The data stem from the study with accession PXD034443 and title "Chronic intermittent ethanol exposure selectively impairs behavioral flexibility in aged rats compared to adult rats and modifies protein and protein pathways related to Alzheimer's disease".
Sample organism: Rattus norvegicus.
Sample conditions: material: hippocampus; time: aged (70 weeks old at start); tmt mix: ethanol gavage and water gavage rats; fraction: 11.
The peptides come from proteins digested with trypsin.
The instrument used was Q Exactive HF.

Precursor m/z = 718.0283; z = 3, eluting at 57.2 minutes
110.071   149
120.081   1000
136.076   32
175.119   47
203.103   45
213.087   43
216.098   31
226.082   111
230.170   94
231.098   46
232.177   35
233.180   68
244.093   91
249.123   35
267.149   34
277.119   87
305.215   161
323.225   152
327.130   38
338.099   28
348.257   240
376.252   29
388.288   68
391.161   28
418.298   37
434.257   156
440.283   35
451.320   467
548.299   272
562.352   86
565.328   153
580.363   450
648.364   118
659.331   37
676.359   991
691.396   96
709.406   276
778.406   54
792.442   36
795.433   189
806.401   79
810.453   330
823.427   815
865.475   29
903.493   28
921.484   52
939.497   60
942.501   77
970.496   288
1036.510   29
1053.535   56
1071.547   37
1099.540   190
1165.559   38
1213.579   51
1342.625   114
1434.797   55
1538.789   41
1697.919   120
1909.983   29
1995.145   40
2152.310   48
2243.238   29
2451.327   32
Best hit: (tmtpro)-ENQFFENETEEK(tmtpro)
Posterior probability: 99%
Modifications: a TMTpro tag on the N-terminus and a TMTpro tag on K12
Precursor mass error: +0.6 ppm
Intensity explained: 80%
Bond coverage: 11 of 11
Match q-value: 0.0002
Protein match: Discs large MAGUK scaffold protein 2 (Dlg2, A0A8I5ZK38)
Taxon: Rattus norvegicus
Fragment annotation:
y1	451.320
y2	580.363
y3	709.406
y4	810.453
y5	939.497
y6	1053.535
b1	434.257
b2	548.299
b3	676.359
b4	823.427
b5	970.496
b6	1099.540
b7	1213.579
b8	1342.625
y2-H2O	562.352
y3-H2O	691.396
y4-H2O	792.442
y5-H2O	921.484
y6-NH3	1036.510
y7-NH3	1165.559
b3-NH3	659.331
b4-NH3	806.401
a3	648.364
a4	795.433
a5	942.501
a6	1071.547
internal-ET-CO	203.103
internal-ET-H2O	213.087
internal-EN-CO	216.098
internal-EN-H2O	226.082
internal-ET	231.098
internal-EN	244.093
internal-FE-CO	249.123
internal-FE	277.119
internal-FEN	391.161
Imm-F	120.081
tag ion	305.215